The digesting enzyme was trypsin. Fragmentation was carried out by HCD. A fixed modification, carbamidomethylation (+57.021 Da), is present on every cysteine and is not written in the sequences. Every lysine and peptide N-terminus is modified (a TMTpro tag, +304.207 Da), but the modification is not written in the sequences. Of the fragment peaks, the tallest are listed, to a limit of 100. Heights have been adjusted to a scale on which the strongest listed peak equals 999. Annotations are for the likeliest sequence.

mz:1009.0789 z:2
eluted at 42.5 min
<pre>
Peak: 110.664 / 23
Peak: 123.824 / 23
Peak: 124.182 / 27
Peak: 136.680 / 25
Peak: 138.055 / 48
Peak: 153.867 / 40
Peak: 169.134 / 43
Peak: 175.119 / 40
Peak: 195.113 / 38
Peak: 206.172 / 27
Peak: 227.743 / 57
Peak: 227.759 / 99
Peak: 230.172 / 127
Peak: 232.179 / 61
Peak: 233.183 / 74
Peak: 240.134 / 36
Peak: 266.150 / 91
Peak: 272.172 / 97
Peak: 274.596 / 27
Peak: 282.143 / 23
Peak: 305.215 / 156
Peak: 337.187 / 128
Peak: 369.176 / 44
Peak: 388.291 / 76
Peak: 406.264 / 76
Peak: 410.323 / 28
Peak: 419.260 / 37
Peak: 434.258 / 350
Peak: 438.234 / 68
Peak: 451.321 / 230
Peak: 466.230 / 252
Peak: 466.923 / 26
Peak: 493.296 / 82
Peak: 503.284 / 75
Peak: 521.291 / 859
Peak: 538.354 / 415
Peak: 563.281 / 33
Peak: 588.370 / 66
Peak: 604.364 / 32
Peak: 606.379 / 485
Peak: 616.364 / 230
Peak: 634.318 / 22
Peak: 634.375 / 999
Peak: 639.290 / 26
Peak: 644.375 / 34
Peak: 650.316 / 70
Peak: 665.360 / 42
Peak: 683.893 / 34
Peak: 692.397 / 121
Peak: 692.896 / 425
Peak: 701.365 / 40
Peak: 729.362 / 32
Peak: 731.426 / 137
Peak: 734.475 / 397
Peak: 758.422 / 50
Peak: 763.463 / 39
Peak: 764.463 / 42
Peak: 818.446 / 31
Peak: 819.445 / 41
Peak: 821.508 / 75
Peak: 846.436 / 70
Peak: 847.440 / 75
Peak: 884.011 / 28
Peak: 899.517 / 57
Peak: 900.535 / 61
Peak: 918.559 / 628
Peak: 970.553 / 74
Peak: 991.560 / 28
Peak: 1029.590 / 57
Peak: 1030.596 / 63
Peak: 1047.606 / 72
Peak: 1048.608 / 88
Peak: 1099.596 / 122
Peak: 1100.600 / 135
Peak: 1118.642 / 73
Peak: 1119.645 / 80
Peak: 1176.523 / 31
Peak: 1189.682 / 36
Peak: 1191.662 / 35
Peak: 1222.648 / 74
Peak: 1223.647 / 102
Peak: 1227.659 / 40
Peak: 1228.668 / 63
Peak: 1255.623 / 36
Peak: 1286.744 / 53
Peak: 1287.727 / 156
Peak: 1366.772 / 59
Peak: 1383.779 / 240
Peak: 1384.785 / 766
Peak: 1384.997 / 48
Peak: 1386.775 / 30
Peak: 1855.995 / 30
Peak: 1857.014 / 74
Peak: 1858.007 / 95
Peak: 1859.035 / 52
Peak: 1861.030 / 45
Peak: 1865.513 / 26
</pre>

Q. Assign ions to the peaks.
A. int. PP at 195.113; int. PAA at 240.134; int. PPA at 266.150; int. PSP at 282.143; tag ion at 305.215; int. PPAA at 337.187; int. PAAE at 369.176; a1 at 406.264; b1 at 434.258; y1 at 451.321; int. PPAAE at 466.230; a2 at 493.296; b2-H2O at 503.284; b2 at 521.291; y2 at 538.354; int. PPAAEP at 563.281; a3 at 606.379; b3-H2O at 616.364; b3 at 634.375; y11^2 at 692.397; b4 at 731.426; y4 at 734.475; y5 at 821.508; b6 at 899.517; y6 at 918.559; b7 at 970.553; y7-H2O at 1029.590; y7-H2O+i at 1030.596; y7 at 1047.606; y7+i at 1048.608; b8 at 1099.596; b8+i at 1100.600; y8 at 1118.642; y8+i at 1119.645; y9 at 1189.682; y10 at 1286.744; y11-NH3 at 1366.772; y11 at 1383.779

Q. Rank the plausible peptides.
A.
  ESLPPAAEPSPVSK (99%)